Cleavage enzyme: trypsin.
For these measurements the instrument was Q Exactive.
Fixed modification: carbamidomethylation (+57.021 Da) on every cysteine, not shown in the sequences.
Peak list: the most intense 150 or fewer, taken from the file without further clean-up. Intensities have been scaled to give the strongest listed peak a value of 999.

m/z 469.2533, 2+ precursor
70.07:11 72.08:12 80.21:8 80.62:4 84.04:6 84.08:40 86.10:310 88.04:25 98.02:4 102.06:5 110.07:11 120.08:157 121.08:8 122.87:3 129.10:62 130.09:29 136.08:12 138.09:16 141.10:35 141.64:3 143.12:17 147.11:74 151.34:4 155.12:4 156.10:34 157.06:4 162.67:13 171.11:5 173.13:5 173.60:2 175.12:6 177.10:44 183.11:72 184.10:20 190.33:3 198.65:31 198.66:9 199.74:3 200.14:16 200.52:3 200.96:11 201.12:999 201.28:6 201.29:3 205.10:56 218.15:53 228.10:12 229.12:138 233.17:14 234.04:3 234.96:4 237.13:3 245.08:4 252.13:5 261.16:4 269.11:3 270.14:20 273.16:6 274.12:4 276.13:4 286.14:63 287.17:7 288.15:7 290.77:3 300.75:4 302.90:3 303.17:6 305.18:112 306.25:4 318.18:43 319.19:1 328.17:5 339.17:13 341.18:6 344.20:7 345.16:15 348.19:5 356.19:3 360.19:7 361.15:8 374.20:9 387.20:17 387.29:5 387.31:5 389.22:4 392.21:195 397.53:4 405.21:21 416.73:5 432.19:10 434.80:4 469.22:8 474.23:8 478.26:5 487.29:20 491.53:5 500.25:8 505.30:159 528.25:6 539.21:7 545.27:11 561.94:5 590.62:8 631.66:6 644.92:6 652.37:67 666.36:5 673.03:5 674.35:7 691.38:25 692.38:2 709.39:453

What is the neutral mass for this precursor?
936.492 Da. Working: subtract the proton mass 1.00728 from the m/z, then multiply by 2.

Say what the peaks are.
84.08 -> imm. K-NH3, 86.10 -> imm. L/I, 88.04 -> a1, 120.08 -> imm. F, 121.08 -> imm. F iso1, 129.10 -> y1-H2O, 130.09 -> y1-NH3, 143.12 -> int. LG-CO, 147.11 -> y1, 171.11 -> int. LG, 177.10 -> int. GF-CO, 200.14 -> y2-H2O, 201.12 -> a2, 205.10 -> int. GF, 218.15 -> y2, 229.12 -> b2, 233.17 -> int. FL-CO, 261.16 -> int. FL, 286.14 -> b3, 287.17 -> y3-H2O, 288.15 -> y3-NH3, 305.18 -> y3, 318.18 -> int. LGF, 319.19 -> int. LGF iso1, 348.19 -> int. FLS, 374.20 -> y4-H2O, 392.21 -> y4, 405.21 -> int. GFLS, 487.29 -> y5-H2O, 505.30 -> y5, 652.37 -> y6, 691.38 -> y7-H2O, 692.38 -> y7-H2O iso1, 709.39 -> y7

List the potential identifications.
DLGFLSSAK
Estimated confidence: very strong, 99%

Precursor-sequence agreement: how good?
Calculation gives m/z 469.2531, hence an error of +0.4 ppm.

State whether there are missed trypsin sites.
There are none.